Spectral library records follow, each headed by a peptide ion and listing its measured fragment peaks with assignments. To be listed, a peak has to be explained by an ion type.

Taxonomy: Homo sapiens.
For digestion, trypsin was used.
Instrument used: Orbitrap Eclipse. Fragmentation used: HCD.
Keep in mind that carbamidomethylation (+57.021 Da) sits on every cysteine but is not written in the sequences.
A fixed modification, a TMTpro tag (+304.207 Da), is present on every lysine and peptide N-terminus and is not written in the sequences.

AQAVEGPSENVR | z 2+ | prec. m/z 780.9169
175.118 27 y1
257.160 7 y2-NH3
274.186 7 y2
305.213 15 cleaved tag
348.255 12 a1
376.250 44 b1
388.229 28 y3
504.308 34 b2
517.269 6 y4
547.351 8 a3
575.345 42 b3
646.417 7 a4
674.413 24 b4
701.355 12 y6
741.350 11 y7-NH3
758.376 100 y7
772.403 15 precursor-NH3++
803.455 37 b5
860.475 19 b6
869.406 5 y8-H2O
887.417 20 y8
986.486 9 y9
1057.521 29 y10
1168.551 9 y11-NH3
1173.597 7 b9
1185.579 29 y11
1287.646 7 b10
Confidence: 99%

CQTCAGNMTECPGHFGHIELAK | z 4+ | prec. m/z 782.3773
110.071 16 imm H
305.212 15 cleaved tag
342.154 21 int(GHF)
451.318 74 y1
465.243 58 b1
522.354 73 y2
593.301 71 b2
633.284 19 int(PGHFGH)
635.438 50 y3
676.337 22 b3-H2O
678.388 24 y9++
694.347 72 b3
755.425 100 y11++
764.478 54 y4
826.381 17 a4
835.439 34 y12++
854.377 53 b4
877.563 28 y5
890.954 14 y13-H2O++
899.956 15 y13++
925.414 41 b5
950.484 45 y14++
982.435 45 b6
1014.621 16 y6
1071.641 43 y7
1096.478 57 b7
1101.534 19 y17++
1218.708 24 y8
Confidence: 99%

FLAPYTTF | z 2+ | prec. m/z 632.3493
120.080 21 imm F
136.075 5 imm Y
166.085 14 y1
267.133 17 y2
305.213 8 cleaved tag
332.159 13 int(APY)
344.159 24 int(PYT-H2O)
362.170 7 int(PYT)
424.286 11 a1
452.281 35 b1
537.370 9 a2
565.364 54 b2
608.406 6 a3
636.401 100 b3
896.515 7 b5
Confidence: 98%

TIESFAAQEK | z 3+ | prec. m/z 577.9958
120.080 76 imm F
200.102 8 int(AQ)
305.213 10 cleaved tag
345.708 17 y3-H2O++
406.260 17 b1
451.318 100 y1
519.344 21 b2
562.349 7 y2-H2O
580.360 69 y2
648.386 38 b3
691.392 33 y3-NH3
708.419 16 y3
717.408 71 b4-H2O
735.419 67 b4
779.455 16 y4
854.489 8 a5
864.477 13 b5-H2O
882.485 29 b5
953.522 31 b6
Confidence: 99%

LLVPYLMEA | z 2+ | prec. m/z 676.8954
201.087 20 y2-H2O
217.137 4 int(LM-CO)
219.097 2 y2
233.095 6 int(ME-CO)
233.128 15 int(PY-CO)
245.132 2 int(LM)
261.090 10 int(ME)
261.123 16 int(PY)
305.214 4 cleaved tag
350.138 2 y3
374.207 9 int(PYL)
390.303 6 a1
418.298 25 b1
503.387 3 a2
531.382 53 b2
602.456 7 a3
630.450 100 b3
727.503 2 b4
862.571 7 a5
890.565 33 b5
975.657 1 a6
1003.650 5 b6
Confidence: 99%